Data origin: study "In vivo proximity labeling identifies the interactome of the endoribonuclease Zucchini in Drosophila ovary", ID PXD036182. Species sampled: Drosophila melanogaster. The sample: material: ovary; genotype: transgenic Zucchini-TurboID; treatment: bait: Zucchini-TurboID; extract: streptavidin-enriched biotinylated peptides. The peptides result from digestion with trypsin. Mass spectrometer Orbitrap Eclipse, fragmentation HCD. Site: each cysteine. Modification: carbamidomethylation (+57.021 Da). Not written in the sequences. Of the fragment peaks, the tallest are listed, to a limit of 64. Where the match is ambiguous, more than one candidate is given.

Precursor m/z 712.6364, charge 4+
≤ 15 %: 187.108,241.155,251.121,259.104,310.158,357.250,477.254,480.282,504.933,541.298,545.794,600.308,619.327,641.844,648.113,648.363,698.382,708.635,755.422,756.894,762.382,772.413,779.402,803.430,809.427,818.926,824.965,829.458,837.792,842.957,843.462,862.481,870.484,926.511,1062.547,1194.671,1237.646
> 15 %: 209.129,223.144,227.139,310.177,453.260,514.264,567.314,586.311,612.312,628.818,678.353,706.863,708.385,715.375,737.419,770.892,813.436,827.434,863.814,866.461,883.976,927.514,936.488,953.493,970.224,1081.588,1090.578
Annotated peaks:
b3 259.104
y2 310.177
y9++ 477.254
y4 480.282
b15+++ 514.264
y10++ 541.298
y5 567.314
b11++ 600.308
b12++ 628.818
y24++++ 648.113
y24++++ isotope 648.363
b13++ 678.353
b14++ 706.863
precursor-NH3++++ 708.385
precursor-NH3++++ isotope 708.635
y7 737.419
b15-NH3++ 762.382
b15++ 770.892
b16-NH3++ 818.926
y16++ 824.965
b16++ 827.434
y24+++ 863.814
y8 866.461
b17++ 883.976
y9 953.493
b10 1062.547
y10 1081.588
y11 1194.671
Best hit: SGNPKFRGFAHGVGQIIKSEGISGIYK (secure)
Elemental formula: C129H203N37O36
Theoretical neutral mass: 2846.5191 Da
Precursor error: -0.9 ppm
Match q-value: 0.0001
Order not fixed by the main ion series: S1-N3, P4-A10, G21-I22, G24-I25, Y26-K27